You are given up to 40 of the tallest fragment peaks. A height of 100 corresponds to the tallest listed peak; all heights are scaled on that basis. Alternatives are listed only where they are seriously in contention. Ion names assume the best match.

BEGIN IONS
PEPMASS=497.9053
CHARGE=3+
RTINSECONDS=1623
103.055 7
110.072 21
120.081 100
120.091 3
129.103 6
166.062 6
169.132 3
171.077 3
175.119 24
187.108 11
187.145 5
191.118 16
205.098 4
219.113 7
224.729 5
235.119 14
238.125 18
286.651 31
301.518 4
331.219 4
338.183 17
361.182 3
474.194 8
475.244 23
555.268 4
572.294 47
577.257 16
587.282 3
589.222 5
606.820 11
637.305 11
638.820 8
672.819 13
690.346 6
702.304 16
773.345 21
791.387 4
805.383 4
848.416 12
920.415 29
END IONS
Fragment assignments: y1 at 175.119 | y2 at 338.183 | y3 at 475.244 | y3²⁺ at 238.125 | y4 at 572.294 | y4²⁺ at 286.651 | y10²⁺ at 637.305 | y11²⁺ at 672.819 | b2 at 219.113 | b7 at 805.383 | b8 at 920.415 | y4-NH3 at 555.268 | a2 at 191.118 | internal PH at 235.119 | internal DRSD at 474.194 | immonium H at 110.072 | immonium F at 120.081
Interpretation: FAIDRSDDPHYR (very strong, 99%)
Modified residues: none
Precursor mass error: +2.6 ppm
Backbone bonds with an ion: 7 of 11
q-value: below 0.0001
Precursor neutral mass: 1490.694 Da
Order not fixed by the main ion series: I3-D7
Looks chimeric with: FGTLSEGER, charge 2, m/z 498.25; its peaks: b2 at 205.098 | y3 at 361.182 | y5 at 577.257 | y6 at 690.346 | y7 at 791.387 | y8 at 848.416

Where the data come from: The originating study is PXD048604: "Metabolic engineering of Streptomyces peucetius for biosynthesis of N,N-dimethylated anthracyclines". The material is from Streptomyces peucetius subsp. caesius. Enzymatic digestion was performed using trypsin. Spectra were acquired by HCD fragmentation; the instrument was Q Exactive HF.